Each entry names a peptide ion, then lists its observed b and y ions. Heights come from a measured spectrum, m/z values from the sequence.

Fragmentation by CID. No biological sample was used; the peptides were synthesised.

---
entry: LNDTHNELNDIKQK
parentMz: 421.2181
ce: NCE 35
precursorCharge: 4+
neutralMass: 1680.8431
moz: [211.131,228.134,258.679,291.138,343.161,367.868,373.214,403.266,412.680,413.554,429.756,447.237,485.579,494.277,512.586,523.594,551.299,581.268,583.757,619.828,670.352]
height: [2,5,26,1,4,1,1,4,13,2,3,30,70,2,4,100,5,2,8,2,2]
ann: ["y5³⁺","b2","y4²⁺","b5²⁺","b3","y9³⁺","y6²⁺","y3","b7²⁺","y10³⁺","y7²⁺","y11³⁺","y12³⁺","y8²⁺","b13³⁺","y13³⁺","y9²⁺","b5","b10²⁺","y10²⁺","y11²⁺"]

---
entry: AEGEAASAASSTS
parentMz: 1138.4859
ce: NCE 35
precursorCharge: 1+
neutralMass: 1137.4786
moz: [452.199,458.188,523.236,529.225,610.268,616.257,681.305,687.294,752.342,758.332,845.364,881.385,932.396,938.406,1033.443,1067.449]
height: [5,4,5,7,13,16,7,42,10,100,58,1,35,17,58,1]
ann: ["y5","b5","y6","b6","y7","b7","y8","b8","y9","b9","b10","y10","b11","y11","b12","y12"]

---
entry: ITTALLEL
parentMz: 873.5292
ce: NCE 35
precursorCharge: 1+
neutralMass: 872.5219
moz: [316.187,374.229,387.224,487.313,500.308,558.350,613.392,659.397,742.435,760.445]
height: [1,1,3,3,18,4,36,8,100,17]
ann: ["b3","y3","b4","y4","b5","y5","b6","y6","b7","y7"]

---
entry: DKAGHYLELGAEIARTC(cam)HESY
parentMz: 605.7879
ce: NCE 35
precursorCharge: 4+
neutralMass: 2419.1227
moz: [182.081,244.129,255.127,269.113,336.659,362.186,379.510,393.201,398.156,422.524,446.203,457.722,476.701,490.253,502.905,509.247,512.219,514.264,535.215,542.775,545.919,568.761,583.614,629.312,633.283,637.968,642.815,668.801,672.310,683.655,695.245,697.312,699.357,702.662,726.341,734.875,747.024,753.854,769.039,785.394,796.293,812.926,818.375,863.450,874.917,914.437,943.465,952.394,956.449,1023.431]
height: [4,3,3,7,5,1,17,27,1,3,1,31,3,3,9,24,5,37,5,15,3,13,3,1,7,8,7,9,13,11,4,71,7,11,3,3,23,75,4,8,3,1,100,1,37,8,11,3,12,3]
ann: ["y1","b2","b5²⁺","y2","b6²⁺","b10³⁺","y9³⁺","b7²⁺","y3","y10³⁺","y11³⁺","b8²⁺","y7²⁺","b14³⁺","y13³⁺","b5","y8²⁺","b9²⁺","y4","b10²⁺","y14³⁺","y9²⁺","y15³⁺","b17³⁺","y10²⁺","y16³⁺","b12²⁺","y11²⁺","b6","y17³⁺","y5","y12²⁺","b13²⁺","y18³⁺","y19³⁺","b14²⁺","b20³⁺","y13²⁺","y20³⁺","b7","y6","b15²⁺","y14²⁺","b16²⁺","y15²⁺","b8","b17²⁺","y7","y16²⁺","y8"]

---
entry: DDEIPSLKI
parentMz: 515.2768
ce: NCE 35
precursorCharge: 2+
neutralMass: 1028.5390
moz: [231.061,260.197,360.104,373.281,400.250,449.729,457.763,460.313,473.188,557.366,570.241,670.450,770.357,799.492,898.452]
height: [7,12,31,2,2,76,4,10,68,100,9,14,18,10,39]
ann: ["b2","y2","b3","y3","y7²⁺","b8²⁺","y8²⁺","y4","b4","y5","b5","y6","b7","y7","b8"]

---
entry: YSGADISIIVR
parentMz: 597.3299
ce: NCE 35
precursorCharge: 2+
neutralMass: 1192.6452
moz: [175.119,251.103,274.187,308.124,350.739,379.161,387.271,443.771,472.282,494.188,500.355,515.798,587.388,607.272,694.304,700.472,807.388,815.499,886.536,920.472,943.557,1019.541,1030.589]
height: [5,20,12,7,12,15,32,7,3,30,23,12,85,15,7,52,8,80,13,5,100,5,27]
ann: ["y1","b2","y2","b3","y6²⁺","b4","y3","y8²⁺","y9²⁺","b5","y4","y10²⁺","y5","b6","b7","y6","b8","y7","y8","b9","y9","b10","y10"]

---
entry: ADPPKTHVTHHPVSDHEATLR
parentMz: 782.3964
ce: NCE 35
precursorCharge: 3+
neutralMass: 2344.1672
moz: [562.788,726.389,918.959,1031.532,1124.569]
height: [67,33,33,33,100]
ann: ["y10²⁺","y6","y16²⁺","y18²⁺","y10"]

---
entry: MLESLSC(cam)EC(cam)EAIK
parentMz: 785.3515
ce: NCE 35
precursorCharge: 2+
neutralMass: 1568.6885
moz: [245.132,260.197,331.234,374.174,460.277,461.206,498.710,555.252,574.291,598.768,620.307,661.323,663.289,719.831,749.350,821.353,909.380,950.396,996.412,1109.497,1110.426,1196.529,1239.469,1310.506,1325.571,1423.590]
height: [3,2,3,7,4,6,3,1,11,1,11,4,17,5,14,2,31,3,100,13,7,28,4,6,12,16]
ann: ["b2","y2","y3","b3","y4","b4","y8²⁺","y9²⁺","b5","y10²⁺","y5","b6","y11²⁺","y12²⁺","y6","b7","y7","b8","y8","y9","b9","y10","b10","b11","y11","b12"]

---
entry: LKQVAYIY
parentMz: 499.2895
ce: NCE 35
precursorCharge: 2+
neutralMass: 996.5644
moz: [182.081,235.160,242.186,295.165,352.211,370.245,408.753,442.747,458.229,469.313,529.266,540.350,628.334,703.414,756.393,816.498,884.488]
height: [43,3,8,36,4,4,17,2,27,34,17,36,3,52,12,100,2]
ann: ["y1","b4²⁺","b2","y2","b6²⁺","b3","b7²⁺","y7²⁺","y3","b4","y4","b5","y5","b6","y6","b7","y7"]

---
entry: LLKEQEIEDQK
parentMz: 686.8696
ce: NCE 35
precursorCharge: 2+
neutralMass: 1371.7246
moz: [227.175,275.171,316.666,355.270,371.211,390.198,484.313,509.738,519.241,549.787,573.786,612.372,613.817,630.328,632.325,741.414,761.368,854.498,889.426,983.541,1018.469,1098.568,1146.564,1226.626]
height: [4,27,1,7,4,14,21,2,20,4,85,15,5,22,21,11,10,17,25,20,51,100,21,14]
ann: ["b2","y2","y5²⁺","b3","b6²⁺","y3","b4","y8²⁺","y4","b9²⁺","y9²⁺","b5","b10²⁺","y10²⁺","y5","b6","y6","b7","y7","b8","y8","b9","y9","b10"]